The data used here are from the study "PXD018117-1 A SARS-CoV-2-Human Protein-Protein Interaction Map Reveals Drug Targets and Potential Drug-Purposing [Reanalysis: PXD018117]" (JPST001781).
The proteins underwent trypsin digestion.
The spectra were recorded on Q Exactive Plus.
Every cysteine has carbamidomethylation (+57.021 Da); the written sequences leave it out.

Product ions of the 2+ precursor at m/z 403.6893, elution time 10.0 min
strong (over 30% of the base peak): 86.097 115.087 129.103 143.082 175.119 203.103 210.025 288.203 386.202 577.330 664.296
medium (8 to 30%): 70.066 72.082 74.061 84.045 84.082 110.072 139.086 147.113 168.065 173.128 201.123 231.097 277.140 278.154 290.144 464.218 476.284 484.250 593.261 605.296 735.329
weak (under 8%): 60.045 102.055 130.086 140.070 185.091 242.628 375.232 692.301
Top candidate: AAAEGEMK
Confidence in the match: confident, 99%
Formula: C32H55N9O13S; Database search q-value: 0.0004; Precursor neutral mass: 805.364 Da
Peak identities:
147.11	y1
278.15	y2
464.22	y4
593.26	y5
664.30	y6
735.33	y7
143.08	b2
129.10	y1-H2O
130.09	y1-NH3
115.09	a2
84.05	E-H2O immonium
84.08	K-NH3 immonium
102.06	E immonium